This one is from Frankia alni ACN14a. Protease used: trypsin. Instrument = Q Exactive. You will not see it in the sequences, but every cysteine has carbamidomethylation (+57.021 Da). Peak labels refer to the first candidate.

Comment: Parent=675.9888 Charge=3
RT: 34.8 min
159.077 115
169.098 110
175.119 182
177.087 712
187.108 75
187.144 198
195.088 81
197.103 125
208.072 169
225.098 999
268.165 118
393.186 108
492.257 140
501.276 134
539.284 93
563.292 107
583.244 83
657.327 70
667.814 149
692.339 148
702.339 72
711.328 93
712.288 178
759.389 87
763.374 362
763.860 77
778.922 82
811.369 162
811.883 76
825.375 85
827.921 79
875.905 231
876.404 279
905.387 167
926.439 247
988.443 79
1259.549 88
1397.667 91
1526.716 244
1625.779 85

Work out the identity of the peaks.
177.087 -> y2, 667.814 -> y13(2+), 225.098 -> b2, 393.186 -> b4, 492.257 -> b5, 563.292 -> b6, 692.339 -> b7, 763.374 -> b8, 926.439 -> b9, 875.905 -> b17(2+), 159.077 -> y2-H2O, 825.375 -> y8-H2O, 702.339 -> b14-H2O(2+), 197.103 -> a2, 169.098 -> int PA, 187.108 -> int VS, 268.165 -> int PAV, 539.284 -> int PAVAEA, 876.404 -> b17(2+)+i

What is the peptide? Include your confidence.
SHPAVAEAYLGSTHAEEVSA
How sure: 99%
Also possible: none

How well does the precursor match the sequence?
Since the calculated m/z is 675.9886, the error works out to +0.3 ppm.

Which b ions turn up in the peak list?
b2, b4, b5, b6, b7, b8, b9 and b17.